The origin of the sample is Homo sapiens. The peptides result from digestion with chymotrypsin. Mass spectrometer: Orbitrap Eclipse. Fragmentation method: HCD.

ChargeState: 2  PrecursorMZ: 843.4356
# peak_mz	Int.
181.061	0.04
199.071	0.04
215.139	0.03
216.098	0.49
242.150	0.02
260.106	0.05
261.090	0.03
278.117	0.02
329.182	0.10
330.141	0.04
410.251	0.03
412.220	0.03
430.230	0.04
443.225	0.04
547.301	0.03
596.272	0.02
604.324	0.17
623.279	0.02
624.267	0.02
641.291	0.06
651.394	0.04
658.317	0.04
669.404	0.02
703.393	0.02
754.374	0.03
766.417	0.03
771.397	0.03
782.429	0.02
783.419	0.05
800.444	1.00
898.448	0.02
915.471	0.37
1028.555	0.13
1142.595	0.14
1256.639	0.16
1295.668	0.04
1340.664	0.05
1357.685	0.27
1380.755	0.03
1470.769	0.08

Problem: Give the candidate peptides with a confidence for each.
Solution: SQITNNIDPVGRIQM
Reliability: 0.99

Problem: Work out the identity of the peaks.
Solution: 199.071 [b2-NH3]; 215.139 [internal IT]; 216.098 [b2]; 242.150 [internal QI]; 260.106 [y2-H2O]; 261.090 [y2-NH3]; 278.117 [y2]; 329.182 [b3]; 330.141 [internal TNN]; 410.251 [internal PVGR]; 412.220 [b4-H2O]; 430.230 [b4]; 443.225 [internal ITNN]; 547.301 [y4]; 604.324 [y5]; 641.291 [b6-NH3]; 651.394 [internal PVGRIQ]; 658.317 [b6]; 703.393 [y6]; 754.374 [b7-NH3]; 771.397 [b7]; 783.419 [y7-NH3]; 800.444 [y7]; 898.448 [y8-NH3]; 915.471 [y8]; 1028.555 [y9]; 1142.595 [y10]; 1256.639 [y11]; 1295.668 [b12]; 1340.664 [y12-NH3]; 1357.685 [y12]; 1470.769 [y13]

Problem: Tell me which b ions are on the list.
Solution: b2, b3, b4, b6, b7 and b12.

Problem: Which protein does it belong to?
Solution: Guanine nucleotide-binding protein G(I)/G(S)/G(T) subunit beta-1 (GNB1, P62873), residues 31 to 45.

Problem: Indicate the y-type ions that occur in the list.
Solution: y2, y4, y5, y6, y7, y8, y9, y10, y11, y12 and y13.

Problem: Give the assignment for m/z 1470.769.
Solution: The peak at m/z 1470.769 belongs to y13, i.e. the last 13 residues (ITNNIDPVGRIQM), charge 1+.